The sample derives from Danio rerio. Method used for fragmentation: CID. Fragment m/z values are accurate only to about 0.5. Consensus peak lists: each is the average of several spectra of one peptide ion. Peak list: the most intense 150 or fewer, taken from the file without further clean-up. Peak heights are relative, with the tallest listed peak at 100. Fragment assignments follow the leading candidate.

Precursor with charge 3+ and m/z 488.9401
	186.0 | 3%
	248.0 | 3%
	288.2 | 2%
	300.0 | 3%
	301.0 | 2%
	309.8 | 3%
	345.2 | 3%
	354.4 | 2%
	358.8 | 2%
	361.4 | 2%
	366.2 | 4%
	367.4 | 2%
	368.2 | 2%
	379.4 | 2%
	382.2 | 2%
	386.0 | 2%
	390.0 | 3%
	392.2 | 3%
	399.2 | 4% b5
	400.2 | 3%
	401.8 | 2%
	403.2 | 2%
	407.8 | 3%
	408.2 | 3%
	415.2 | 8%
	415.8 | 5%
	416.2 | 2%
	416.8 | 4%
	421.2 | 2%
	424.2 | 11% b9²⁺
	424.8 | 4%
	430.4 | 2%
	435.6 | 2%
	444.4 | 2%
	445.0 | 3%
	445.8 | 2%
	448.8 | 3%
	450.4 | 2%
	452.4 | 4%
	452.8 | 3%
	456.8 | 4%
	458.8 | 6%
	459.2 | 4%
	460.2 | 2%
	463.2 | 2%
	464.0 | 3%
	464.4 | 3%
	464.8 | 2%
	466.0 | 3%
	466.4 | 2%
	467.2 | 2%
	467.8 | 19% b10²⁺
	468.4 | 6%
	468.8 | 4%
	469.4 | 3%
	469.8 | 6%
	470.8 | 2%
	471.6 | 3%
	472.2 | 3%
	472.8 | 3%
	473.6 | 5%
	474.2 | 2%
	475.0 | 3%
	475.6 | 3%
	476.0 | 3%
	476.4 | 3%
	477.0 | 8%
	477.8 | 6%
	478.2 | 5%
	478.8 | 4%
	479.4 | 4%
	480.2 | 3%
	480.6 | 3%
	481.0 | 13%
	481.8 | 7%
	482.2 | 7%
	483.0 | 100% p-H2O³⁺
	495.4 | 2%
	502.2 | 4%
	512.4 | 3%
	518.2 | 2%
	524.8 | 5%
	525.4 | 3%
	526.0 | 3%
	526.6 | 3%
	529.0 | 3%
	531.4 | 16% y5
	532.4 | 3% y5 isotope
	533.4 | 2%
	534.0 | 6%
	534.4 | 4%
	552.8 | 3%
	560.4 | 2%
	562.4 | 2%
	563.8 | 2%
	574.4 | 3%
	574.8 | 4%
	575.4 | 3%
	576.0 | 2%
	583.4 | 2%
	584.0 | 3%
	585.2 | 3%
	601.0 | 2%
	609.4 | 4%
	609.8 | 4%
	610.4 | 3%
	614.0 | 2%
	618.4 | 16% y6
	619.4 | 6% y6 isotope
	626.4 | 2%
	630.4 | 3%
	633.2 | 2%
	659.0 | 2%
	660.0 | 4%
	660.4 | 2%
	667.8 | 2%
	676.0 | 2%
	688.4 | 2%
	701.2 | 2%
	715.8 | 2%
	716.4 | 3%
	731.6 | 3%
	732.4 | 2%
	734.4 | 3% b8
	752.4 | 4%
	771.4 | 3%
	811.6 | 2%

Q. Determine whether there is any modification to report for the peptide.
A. No, nothing to report.

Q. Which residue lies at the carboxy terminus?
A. Lysine (K)

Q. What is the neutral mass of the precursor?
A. First m/z − 1.00728, then × 3: 1463.798 Da.

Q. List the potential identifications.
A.
- GGGQVYATLSGLLTK (0.99)

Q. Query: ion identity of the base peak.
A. The signal at m/z 483.0 corresponds to p-H2O³⁺, namely the whole peptide after loss of water.

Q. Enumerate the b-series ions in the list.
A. b5, b8, b9 and b10.